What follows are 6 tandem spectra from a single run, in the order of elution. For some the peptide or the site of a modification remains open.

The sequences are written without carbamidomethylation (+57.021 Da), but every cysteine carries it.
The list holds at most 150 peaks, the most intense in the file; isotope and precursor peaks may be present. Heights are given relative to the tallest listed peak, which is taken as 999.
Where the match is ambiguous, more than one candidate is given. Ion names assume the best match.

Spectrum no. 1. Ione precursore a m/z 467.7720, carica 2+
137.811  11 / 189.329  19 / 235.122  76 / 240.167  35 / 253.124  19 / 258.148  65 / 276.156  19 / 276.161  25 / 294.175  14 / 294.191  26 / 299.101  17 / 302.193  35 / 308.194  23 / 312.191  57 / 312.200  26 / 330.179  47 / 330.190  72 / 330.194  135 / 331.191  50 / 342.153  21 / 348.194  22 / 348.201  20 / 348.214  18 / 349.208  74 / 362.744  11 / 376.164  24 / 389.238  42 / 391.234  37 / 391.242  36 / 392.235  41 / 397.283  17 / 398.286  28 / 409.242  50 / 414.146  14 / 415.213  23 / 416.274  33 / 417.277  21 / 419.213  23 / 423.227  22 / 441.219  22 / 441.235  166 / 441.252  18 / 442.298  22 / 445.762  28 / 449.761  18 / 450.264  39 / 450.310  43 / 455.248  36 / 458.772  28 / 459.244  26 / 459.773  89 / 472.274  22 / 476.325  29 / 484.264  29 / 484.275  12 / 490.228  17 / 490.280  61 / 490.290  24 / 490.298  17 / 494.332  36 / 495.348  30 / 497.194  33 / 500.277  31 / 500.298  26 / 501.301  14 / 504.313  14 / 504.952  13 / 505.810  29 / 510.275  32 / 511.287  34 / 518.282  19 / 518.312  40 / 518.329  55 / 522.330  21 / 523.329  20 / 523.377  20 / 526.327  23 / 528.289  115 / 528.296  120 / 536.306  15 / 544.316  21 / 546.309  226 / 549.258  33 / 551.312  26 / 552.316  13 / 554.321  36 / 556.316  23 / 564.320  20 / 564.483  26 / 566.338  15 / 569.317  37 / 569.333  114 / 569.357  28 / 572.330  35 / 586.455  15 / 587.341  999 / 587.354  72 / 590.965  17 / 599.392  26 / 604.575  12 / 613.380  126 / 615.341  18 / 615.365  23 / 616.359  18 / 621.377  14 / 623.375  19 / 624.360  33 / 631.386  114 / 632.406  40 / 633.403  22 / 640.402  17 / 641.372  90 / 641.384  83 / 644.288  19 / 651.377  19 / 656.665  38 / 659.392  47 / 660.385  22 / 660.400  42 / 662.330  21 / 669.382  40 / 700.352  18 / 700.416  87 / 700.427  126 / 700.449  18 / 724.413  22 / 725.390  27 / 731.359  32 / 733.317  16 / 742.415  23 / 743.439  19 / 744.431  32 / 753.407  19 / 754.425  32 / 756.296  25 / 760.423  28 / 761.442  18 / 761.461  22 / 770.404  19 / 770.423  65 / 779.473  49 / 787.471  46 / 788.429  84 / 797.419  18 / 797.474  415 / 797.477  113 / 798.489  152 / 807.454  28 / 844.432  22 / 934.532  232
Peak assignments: y5 (587.341), b5 (546.309), internal PTIE (441.235), b6++ (330.194), y6 (700.427), b5-H2O (528.296), y5-H2O (569.333), y7 (797.477), b6-H2O (641.372), b7 (788.429), b2 (235.122), y2-H2O (258.148), b7-H2O (770.423), internal LPT (312.191), y7-H2O (779.473), b6 (659.392), y3 (389.238), a5 (518.312), precursor-H2O++ (458.772), y4 (490.290), y4-H2O (472.274), internal PLPTI (522.330), b3 (348.201), y2 (276.156), internal PLPTIE (651.377), y5++ (294.175)
Best match: HPLPTIEK (99%)
Chemical formula: C43H71N11O12

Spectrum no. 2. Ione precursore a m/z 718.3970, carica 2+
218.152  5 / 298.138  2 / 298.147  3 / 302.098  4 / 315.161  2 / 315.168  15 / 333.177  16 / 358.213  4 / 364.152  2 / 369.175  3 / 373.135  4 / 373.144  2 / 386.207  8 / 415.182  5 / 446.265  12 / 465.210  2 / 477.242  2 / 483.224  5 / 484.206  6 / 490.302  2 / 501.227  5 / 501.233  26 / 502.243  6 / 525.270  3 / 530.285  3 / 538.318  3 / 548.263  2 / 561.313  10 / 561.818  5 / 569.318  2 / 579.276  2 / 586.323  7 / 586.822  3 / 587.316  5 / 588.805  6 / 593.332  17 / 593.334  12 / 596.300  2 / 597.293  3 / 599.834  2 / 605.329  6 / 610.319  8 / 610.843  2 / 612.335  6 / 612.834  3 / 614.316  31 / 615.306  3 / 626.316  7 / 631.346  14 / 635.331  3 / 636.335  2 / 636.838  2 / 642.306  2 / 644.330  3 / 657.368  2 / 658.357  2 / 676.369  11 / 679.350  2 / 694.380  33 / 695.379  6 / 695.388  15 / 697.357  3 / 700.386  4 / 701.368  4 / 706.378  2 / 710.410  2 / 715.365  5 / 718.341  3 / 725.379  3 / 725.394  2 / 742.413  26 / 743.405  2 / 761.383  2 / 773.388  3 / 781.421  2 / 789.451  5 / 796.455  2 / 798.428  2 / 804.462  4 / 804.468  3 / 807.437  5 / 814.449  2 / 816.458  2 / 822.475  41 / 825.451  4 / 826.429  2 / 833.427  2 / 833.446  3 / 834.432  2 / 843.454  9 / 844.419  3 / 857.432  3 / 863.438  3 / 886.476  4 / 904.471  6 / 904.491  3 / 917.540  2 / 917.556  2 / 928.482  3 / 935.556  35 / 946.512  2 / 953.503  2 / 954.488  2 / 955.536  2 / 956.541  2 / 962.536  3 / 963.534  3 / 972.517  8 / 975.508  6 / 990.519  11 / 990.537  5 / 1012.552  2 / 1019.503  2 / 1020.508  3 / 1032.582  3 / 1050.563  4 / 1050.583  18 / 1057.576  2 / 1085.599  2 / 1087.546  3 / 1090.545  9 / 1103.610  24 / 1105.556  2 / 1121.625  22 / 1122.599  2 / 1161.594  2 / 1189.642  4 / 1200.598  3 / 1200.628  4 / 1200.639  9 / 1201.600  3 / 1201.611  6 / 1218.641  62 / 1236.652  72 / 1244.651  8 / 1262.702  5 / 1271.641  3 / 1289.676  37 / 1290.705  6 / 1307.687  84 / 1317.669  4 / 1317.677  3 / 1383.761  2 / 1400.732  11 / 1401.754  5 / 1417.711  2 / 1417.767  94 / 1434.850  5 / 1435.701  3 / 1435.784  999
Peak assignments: precursor (1435.784), y12 (1307.687), y11 (1236.652), b11 (1218.641), y7 (822.475), b12 (1289.676), y8 (935.556), y6 (694.380), b6 (614.316), b7 (742.413), b5 (501.233), b10 (1103.610), y10 (1121.625), y9 (1050.583), y5 (593.332), y3 (333.177), y6 13C (695.388), b3 (315.168), y4 (446.265), y6-H2O (676.369), y10++ (561.313), b8 (843.454), b4 (386.207), y11-NH3++ (610.319), b9-H2O (972.517), a6 (586.323), b11-NH3 (1201.611), y6 13C (695.379), b5-NH3 (484.206), y10++ 13C (561.818), internal DADL (415.182), b5-H2O (483.224), b9 (990.537), y2 (218.152), internal DAD (302.098), b8-H2O (825.451), y7-H2O (804.462), b11-H2O (1200.628), a4 (358.213), internal ADAD (373.135), a9 13C (963.534), b6-NH3 (597.293), b7-NH3 (725.379), y9-H2O (1032.582), a9 (962.536), b4-NH3 (369.175), b8-NH3 (826.429), y8-H2O (917.556), b10-H2O (1085.599), internal LKTF (490.302), b3-NH3 (298.138), b6-H2O (596.300)
Best match: KADADLKTFLDAK (99%)
Chemical formula: C64H106N16O21

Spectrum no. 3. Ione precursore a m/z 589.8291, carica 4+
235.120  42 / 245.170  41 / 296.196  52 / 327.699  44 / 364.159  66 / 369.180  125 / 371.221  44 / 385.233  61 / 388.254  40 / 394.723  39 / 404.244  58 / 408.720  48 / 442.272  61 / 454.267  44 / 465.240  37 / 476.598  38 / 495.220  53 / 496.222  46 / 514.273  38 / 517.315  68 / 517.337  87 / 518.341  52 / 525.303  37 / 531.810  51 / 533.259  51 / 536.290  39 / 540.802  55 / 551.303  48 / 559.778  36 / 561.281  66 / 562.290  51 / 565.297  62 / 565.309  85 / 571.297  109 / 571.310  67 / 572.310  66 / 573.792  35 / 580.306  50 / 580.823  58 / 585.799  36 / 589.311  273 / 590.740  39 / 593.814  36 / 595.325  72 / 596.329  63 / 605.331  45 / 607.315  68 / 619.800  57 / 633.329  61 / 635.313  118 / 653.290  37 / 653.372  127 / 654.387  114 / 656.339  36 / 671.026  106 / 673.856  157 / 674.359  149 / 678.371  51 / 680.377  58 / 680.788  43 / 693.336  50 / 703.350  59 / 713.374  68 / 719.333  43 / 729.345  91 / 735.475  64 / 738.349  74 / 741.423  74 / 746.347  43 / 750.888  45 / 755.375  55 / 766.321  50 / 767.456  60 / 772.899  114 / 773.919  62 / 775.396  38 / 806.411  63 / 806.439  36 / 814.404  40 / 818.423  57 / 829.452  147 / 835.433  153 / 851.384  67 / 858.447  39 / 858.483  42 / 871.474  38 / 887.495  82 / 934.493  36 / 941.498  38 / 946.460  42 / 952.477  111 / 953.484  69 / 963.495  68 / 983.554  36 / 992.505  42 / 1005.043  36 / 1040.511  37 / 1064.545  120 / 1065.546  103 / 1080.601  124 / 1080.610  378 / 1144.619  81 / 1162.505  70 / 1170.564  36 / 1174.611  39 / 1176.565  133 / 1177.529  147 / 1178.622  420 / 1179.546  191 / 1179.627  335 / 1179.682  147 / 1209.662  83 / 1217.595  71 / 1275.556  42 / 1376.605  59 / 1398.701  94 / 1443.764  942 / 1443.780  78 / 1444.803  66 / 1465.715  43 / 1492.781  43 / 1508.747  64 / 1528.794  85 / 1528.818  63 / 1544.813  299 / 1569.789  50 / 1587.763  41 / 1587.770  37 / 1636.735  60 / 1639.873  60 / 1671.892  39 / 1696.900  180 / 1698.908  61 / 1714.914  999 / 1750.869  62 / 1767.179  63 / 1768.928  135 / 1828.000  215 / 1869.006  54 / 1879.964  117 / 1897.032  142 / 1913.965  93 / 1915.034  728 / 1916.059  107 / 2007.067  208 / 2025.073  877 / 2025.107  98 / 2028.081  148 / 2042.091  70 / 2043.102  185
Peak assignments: y15 (1714.914), y12 (1443.764), y18-H2O (2025.073), y17 (1915.034), y13 (1544.813), y16 (1828.000), y18 (2043.102), y15-H2O (1696.900), y11++ (673.856), y11++ 13C (674.359), y14++ (829.452), y17-H2O (1897.032), y9 (1080.601), y5 (654.387), y13++ (772.899), y4 (517.337), y10 (1209.662), y6 (741.423), y12-H2O++ (713.374), b4 (442.272), y14-H2O (1639.873), y3 (404.244), y9++ (540.802), y4 13C (518.341), b3-H2O (296.196), b13-H2O++ (678.371), y9-H2O++ (531.810), y10++ (605.331), y5++ (327.699), y6++ (371.221), internal PH (235.120), y8 (983.554)
Best match: ITVQSIGLTPHEPLESHIEKK (99%)
Chemical formula: C105H174N28O33

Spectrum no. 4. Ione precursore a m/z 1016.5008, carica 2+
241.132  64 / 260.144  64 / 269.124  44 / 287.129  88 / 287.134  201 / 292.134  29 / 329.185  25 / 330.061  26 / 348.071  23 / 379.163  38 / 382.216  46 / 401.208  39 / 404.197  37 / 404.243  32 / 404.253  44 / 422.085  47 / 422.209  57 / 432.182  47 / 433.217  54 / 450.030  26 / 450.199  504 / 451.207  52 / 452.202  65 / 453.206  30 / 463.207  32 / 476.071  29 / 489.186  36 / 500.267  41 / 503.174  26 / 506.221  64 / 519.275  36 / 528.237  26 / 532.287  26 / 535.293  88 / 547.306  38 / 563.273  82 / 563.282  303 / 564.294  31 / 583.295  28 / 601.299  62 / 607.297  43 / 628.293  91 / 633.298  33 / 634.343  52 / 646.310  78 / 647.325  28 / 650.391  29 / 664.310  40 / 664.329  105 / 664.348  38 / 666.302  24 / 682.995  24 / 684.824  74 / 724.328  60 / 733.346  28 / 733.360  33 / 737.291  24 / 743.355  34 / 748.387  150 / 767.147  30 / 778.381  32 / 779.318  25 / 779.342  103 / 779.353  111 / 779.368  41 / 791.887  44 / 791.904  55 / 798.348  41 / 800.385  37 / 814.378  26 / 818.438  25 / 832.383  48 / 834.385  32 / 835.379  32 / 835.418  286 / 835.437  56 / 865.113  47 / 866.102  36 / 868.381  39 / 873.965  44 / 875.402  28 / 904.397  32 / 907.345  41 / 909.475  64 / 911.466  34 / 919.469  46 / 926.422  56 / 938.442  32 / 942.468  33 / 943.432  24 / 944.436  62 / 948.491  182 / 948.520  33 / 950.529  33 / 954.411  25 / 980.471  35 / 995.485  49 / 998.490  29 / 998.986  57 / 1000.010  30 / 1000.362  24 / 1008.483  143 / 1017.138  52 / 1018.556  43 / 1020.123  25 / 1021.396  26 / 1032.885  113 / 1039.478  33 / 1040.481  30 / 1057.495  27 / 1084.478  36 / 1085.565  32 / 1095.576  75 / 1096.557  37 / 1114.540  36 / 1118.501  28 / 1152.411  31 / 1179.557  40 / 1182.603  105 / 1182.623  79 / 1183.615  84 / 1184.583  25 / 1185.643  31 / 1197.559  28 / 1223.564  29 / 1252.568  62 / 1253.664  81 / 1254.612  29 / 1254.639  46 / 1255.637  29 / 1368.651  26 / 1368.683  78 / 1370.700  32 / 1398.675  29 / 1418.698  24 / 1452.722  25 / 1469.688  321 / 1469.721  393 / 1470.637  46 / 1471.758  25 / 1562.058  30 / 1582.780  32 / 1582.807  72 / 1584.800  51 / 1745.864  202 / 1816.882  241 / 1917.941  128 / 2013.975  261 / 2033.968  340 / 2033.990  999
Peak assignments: b4 (450.199), y13 (1469.721), b5 (563.282), y7 (835.418), y16 (1816.882), y15 (1745.864), b3 (287.134), y8 (948.491), y6 (748.387), y17 (1917.941), b7 (779.353), b6 (664.329), y10 (1182.603), y10 13C (1183.615), y11 (1253.664), b6-H2O (646.310), y12 (1368.683), y9 (1095.576), y12++ (684.824), y14 (1582.807), y14++ (791.904), y5 (634.343), b4 13C (451.207), b8-H2O (832.383), b4-H2O (432.182), b3-H2O (269.124), y3 (404.253), b11-H2O (1179.557), b10 (1084.478), b13 (1398.675), b11 (1197.559), y10-NH3++ (583.295), b17++ (943.432)
Best match: NTAYITDASFISNTEKEK (99%)
Chemical formula: C88H138N22O33

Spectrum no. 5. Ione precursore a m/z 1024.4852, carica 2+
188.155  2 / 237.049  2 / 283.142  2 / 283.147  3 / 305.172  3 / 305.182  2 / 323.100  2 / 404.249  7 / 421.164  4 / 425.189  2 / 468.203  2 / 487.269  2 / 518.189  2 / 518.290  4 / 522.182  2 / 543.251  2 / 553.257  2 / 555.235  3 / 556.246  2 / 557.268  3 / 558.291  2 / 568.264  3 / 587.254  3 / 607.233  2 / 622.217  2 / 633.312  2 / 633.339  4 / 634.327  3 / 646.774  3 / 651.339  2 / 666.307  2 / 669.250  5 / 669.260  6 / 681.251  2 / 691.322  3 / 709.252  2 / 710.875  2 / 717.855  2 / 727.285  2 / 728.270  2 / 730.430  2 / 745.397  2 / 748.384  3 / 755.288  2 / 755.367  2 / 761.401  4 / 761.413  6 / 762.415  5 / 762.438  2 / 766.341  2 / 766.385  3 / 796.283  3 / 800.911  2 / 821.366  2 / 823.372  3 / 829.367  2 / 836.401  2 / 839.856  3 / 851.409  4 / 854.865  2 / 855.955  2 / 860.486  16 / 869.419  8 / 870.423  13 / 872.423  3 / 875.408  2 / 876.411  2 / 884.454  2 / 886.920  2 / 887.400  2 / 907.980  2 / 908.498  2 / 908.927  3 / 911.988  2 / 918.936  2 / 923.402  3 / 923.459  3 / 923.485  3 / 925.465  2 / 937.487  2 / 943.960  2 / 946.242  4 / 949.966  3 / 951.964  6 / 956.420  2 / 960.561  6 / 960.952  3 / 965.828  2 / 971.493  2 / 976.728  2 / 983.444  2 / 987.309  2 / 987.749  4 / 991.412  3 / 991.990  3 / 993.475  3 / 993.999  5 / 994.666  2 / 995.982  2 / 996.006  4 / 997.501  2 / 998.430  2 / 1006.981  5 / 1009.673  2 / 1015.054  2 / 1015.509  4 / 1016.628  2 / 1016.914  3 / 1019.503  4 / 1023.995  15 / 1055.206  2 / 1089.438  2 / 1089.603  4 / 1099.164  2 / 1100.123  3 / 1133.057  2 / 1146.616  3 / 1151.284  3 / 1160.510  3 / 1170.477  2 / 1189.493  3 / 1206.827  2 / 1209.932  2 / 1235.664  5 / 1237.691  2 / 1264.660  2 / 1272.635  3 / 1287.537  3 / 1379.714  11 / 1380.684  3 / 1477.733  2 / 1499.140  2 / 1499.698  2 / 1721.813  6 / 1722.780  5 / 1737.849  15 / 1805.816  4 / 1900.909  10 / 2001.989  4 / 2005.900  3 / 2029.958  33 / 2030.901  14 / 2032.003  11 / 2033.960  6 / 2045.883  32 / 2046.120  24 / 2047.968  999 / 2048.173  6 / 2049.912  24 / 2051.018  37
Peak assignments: precursor (2047.968), y8 (860.486), y16 (1737.849), y13 (1379.714), y17 (1900.909), y16++ (869.419), y4 (404.249), y7 (761.413), y11 (1235.664), b5 (669.250), y7 13C (762.415), y5 (518.290), b7-NH3 (796.283), b11 (1287.537), y3 (305.182), b6-NH3 (709.252), y6 (633.312), a2 (283.142), b9 (1089.438), b3 (425.189), y14-NH3 (1477.733), b10-H2O (1170.477)
Best match: FYNEDGSFEVVKDNVTGK (60%)

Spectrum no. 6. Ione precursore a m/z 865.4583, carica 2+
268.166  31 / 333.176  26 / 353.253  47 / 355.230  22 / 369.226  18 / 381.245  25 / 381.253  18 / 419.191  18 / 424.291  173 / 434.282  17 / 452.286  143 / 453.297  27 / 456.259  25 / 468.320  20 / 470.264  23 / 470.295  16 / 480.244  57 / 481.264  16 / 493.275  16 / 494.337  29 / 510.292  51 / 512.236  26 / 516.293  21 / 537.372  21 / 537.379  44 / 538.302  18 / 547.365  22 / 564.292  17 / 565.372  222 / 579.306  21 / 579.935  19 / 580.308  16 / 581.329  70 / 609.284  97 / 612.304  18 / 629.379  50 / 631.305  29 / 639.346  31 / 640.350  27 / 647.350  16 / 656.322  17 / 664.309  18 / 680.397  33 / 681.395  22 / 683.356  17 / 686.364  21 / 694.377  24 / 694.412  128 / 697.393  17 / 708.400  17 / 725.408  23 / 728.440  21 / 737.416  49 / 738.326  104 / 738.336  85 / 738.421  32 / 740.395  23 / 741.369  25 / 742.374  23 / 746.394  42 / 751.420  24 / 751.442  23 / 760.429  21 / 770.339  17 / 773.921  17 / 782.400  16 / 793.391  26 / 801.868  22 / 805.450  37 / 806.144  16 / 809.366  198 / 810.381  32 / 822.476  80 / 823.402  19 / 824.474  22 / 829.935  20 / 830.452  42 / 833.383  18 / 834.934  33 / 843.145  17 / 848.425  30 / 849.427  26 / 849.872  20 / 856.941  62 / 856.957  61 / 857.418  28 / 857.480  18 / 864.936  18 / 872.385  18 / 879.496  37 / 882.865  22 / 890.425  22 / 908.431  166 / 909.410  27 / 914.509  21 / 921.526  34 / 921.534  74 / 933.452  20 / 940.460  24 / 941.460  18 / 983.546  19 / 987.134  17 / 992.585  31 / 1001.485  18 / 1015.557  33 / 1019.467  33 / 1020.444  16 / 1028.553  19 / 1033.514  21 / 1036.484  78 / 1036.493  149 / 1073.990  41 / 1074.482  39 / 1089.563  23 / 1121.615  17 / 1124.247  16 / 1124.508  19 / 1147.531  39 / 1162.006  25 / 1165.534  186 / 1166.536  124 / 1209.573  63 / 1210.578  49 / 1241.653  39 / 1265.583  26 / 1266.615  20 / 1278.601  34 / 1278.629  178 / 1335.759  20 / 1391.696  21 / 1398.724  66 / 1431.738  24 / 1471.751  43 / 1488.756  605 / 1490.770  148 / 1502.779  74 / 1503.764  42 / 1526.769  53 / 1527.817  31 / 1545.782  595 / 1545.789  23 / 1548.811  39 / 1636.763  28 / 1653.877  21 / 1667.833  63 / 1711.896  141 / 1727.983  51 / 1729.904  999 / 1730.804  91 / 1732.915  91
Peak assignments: precursor (1729.904), y13 (1488.756), y14 (1545.782), b6 (565.372), y7 (809.366), y10 (1165.534), y11 (1278.629), a5 (424.291), y8 (908.431), y9 (1036.493), b5 (452.286), b7 (694.412), y10 13C (1166.536), y6 (738.326), y5 (609.284), b8 (822.476), b9 (921.534), internal PIIEQ (581.329), precursor-NH3++ (856.941), y4 (480.244), b14 (1526.769), y13-NH3 (1471.751), y10-H2O (1147.531), b8-NH3 (805.450), y9-NH3 (1019.467), internal PIIEQV (680.397), b10 (992.585), internal LGP (268.166), y11-NH3++ (631.305), y3 (333.176), y8-H2O (890.425), internal PIIEQV 13C (681.395), b6-H2O (547.365), a6 (537.372), y12 (1391.696), y15++ (829.935), b5-H2O (434.282), b11 (1121.615)
Best match: ALGPIIEQVAEEFEGK (99%)
Chemical formula: C78H124N18O26

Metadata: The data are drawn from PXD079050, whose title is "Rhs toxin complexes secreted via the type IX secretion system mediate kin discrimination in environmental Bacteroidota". The biological source of the sample is Chryseobacterium nematophagum. Recorded for this sample: material: culture supernatant (secreted proteins); time: overnight culture; extract: TCA precipitation. Digestion enzyme: trypsin. Instrument for these spectra: timsTOF HT.